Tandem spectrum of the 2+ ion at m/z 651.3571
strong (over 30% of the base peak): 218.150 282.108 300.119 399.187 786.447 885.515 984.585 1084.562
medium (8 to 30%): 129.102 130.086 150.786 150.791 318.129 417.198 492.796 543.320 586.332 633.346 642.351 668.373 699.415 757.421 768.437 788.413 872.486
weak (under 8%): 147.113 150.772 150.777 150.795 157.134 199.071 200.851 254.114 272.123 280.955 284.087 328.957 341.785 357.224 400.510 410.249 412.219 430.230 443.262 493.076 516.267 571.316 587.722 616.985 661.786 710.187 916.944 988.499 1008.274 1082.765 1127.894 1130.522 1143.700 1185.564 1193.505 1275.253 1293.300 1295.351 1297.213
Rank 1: (ac)-SSTVVSLRPDAK [99%]
Mods: acetylation on the N-terminus
Elemental formula: C55H96N16O20
Calculated monoisotopic mass: 1300.6987 Da
Mass error: +0.7 ppm
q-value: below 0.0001
Protein: Single-stranded DNA binding protein Ssb-like OB fold domain-containing protein (CHLRE_03g208000v5, A8IX19)
Position in protein: 2-13
Ions assigned: 129.102 (y1-H2O), 130.086 (y1-NH3), 147.113 (y1), 199.071 (b2-H2O), 218.150 (y2), 300.119 (b3-H2O), 318.129 (b3), 357.224 (int SLR), 399.187 (b4-H2O), 412.219 (y4-H2O), 417.198 (b4), 430.230 (y4), 443.262 (y8 2+), 492.796 (y9 2+), 516.267 (b5), 543.320 (y10 2+), 586.332 (y5), 642.351 (p-H2O 2+), 699.415 (y6), 768.437 (y7-H2O), 786.447 (y7), 872.486 (b8), 885.515 (y8), 984.585 (y9), 1084.562 (b10)

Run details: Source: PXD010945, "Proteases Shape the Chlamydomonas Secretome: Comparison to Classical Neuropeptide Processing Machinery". Sample from Chlamydomonas reinhardtii. Recorded for this sample: material: soluble secretome of mating gametes; extract: SDS-PAGE gel slice, tryptic digest. The proteins underwent trypsin digestion. Which instrument? Orbitrap Fusion.